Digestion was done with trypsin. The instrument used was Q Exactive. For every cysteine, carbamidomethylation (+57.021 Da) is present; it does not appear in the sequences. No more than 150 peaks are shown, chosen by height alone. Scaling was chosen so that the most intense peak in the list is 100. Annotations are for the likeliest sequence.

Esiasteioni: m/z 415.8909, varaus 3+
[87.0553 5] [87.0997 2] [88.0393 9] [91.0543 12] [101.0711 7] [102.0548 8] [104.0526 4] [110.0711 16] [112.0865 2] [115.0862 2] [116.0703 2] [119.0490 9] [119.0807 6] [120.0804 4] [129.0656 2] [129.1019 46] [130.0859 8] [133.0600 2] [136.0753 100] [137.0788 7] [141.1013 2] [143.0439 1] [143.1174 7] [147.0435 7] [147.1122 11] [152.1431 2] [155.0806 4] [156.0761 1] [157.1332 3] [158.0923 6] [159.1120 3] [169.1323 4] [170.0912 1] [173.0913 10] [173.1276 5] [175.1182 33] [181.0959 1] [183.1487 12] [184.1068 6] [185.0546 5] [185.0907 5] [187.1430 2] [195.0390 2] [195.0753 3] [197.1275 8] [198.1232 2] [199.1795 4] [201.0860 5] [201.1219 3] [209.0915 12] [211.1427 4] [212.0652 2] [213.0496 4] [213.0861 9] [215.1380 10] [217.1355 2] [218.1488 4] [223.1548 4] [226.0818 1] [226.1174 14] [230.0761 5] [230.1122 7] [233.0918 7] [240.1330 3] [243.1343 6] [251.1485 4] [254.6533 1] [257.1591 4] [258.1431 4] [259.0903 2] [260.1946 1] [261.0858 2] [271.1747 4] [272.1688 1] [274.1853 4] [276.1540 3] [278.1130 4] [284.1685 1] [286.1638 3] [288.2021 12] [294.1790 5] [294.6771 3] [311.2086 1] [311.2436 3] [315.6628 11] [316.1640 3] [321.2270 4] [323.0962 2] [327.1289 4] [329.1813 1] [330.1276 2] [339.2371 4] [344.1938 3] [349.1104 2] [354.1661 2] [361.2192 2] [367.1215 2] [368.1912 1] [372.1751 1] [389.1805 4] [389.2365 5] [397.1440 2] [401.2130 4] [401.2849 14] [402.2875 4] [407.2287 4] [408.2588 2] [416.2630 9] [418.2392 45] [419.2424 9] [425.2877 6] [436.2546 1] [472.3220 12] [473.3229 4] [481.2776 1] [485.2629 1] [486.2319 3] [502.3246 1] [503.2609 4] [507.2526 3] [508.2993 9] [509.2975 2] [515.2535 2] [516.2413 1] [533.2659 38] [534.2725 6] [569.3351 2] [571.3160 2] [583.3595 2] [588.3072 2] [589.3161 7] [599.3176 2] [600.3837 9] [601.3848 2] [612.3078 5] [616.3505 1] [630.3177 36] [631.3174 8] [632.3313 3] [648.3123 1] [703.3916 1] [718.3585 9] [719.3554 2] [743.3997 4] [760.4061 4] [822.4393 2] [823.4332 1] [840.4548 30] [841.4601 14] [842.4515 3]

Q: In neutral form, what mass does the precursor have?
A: Evaluating 3 × (m/z − 1.00728) gives 1244.651 Da.

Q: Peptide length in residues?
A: Residue count: 11.

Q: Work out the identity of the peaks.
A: 87.0553 is immonium N, 88.0393 is immonium D, 112.0865 is immonium R-NH3, 136.0753 is immonium Y, 137.0788 is immonium Y iso1, 158.0923 is y1-NH3, 175.1182 is y1, 183.1487 is int. PL-CO, 185.0907 is int. PD-CO, 211.1427 is int. PL, 213.0861 is int. PD, 257.1591 is y2-NH3, 261.0858 is b2-NH3, 274.1853 is y2, 278.1130 is b2, 315.6628 is y6++, 316.1640 is y6++ iso1, 339.2371 is int. KPL, 344.1938 is y3-NH3, 361.2192 is y3, 389.1805 is b3-NH3, 401.2130 is y4-NH3, 418.2392 is y4, 419.2424 is y4 iso1, 486.2319 is b4-NH3, 503.2609 is b4, 515.2535 is y5-H2O, 516.2413 is y5-NH3, 533.2659 is y5, 534.2725 is y5 iso1, 599.3176 is b5-NH3, 612.3078 is y6-H2O, 630.3177 is y6, 631.3174 is y6 iso1, 743.3997 is y7, 822.4393 is y8-H2O, 840.4548 is y8, 841.4601 is y8 iso1

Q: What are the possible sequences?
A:
* YNKPLPDGSVR - near certain
Likely also present: AEEILEK (2+, m/z 416.23): 147.1122 is y1, 201.0860 is b2, 276.1540 is y2, 330.1276 is b3, 389.2365 is y3, 502.3246 is y4, 760.4061 is y6